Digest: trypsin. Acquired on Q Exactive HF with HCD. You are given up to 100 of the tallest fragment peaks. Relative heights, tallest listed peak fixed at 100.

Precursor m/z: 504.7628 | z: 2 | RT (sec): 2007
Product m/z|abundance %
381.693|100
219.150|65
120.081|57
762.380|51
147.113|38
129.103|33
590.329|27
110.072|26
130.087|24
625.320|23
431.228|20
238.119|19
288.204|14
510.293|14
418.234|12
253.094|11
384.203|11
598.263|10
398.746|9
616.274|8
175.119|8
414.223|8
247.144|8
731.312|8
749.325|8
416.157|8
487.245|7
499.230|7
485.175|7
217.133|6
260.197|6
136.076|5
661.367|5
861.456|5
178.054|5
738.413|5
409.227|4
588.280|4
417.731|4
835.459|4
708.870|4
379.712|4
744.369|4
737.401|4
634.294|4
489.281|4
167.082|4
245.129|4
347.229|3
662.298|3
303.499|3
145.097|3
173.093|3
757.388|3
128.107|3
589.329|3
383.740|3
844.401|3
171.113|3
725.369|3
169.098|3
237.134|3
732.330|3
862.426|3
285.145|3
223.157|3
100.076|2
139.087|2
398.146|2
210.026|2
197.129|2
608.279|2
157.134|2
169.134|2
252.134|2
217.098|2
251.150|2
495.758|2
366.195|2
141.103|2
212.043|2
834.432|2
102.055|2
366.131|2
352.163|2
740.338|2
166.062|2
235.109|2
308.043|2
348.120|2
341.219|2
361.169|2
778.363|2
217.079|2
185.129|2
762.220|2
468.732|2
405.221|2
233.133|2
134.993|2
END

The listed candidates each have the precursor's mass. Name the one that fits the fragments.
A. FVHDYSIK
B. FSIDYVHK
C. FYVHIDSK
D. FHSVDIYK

Answer: A
The b and y ion matches total 14 for A, 5 for B, 4 for C and 4 for D.

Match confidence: 99%
Peak annotations: H immonium 110.072; F immonium 120.081; y1-H2O 129.103; y1-NH3 130.087; Y immonium 136.076; y1 147.113; a2 219.150; internal-VH 237.134; b2 247.144; internal-HD 253.094; y2 260.197; y3 347.229; internal-DYS-H2O 348.120; internal-VHD 352.163; internal-DYS 366.131; b3-H2O 366.195; y6^2 381.693; b3 384.203; internal-HDY 416.157; y7^2 431.228; p-H2O^2 495.758; b4 499.230; y4 510.293; y5 625.320; b5 662.298; b6-H2O 731.312; y6-H2O 744.369; b6 749.325; y6 762.380; b7-H2O 844.401; y7 861.456